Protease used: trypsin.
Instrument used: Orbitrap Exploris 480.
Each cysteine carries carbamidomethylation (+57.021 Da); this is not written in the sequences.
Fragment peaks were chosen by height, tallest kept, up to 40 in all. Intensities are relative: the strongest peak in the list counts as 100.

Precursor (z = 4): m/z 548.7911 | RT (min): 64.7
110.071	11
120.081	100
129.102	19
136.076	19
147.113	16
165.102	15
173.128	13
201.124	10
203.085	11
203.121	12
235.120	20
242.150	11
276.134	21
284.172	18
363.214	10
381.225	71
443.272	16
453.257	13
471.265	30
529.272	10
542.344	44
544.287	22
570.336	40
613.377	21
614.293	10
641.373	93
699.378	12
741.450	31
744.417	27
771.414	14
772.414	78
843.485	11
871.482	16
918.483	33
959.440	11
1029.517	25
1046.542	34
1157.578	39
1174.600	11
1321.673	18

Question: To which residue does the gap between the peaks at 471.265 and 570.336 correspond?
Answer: Peak-to-peak difference 99.071; matches valine (V), residue mass 99.068.

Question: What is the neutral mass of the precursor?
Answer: 2191.135 Da, i.e. (m/z − 1.00728) × 4.

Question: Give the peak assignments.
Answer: 147.113 y1; 284.172 y2; 381.225 y3; 544.287 y4; 771.414 y6; 918.483 y7; 1046.542 y8; 1174.600 y9; 1321.673 y10; 471.265 b4; 570.336 b5; 641.373 b6; 772.414 b7; 871.482 b8; 129.102 y1-H2O; 363.214 y3-H2O; 1029.517 y8-NH3; 1157.578 y9-NH3; 120.081 b2-NH3 2+; 453.257 b4-H2O; 443.272 a4; 542.344 a5; 613.377 a6; 744.417 a7; 843.485 a8; 203.085 int. AM; 235.120 int. PH; 276.134 int. FQ; 110.071 imm(H); 136.076 imm(Y)

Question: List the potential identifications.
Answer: VRQSVAMVFQQFNLYPHK 99%

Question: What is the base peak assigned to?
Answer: At m/z 120.081 the ion is b2-NH3 2+, which denotes the first 2 residues (VR), charge 2+ after loss of ammonia.

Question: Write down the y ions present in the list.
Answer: y1, y2, y3, y4, y6, y7, y8, y9 and y10.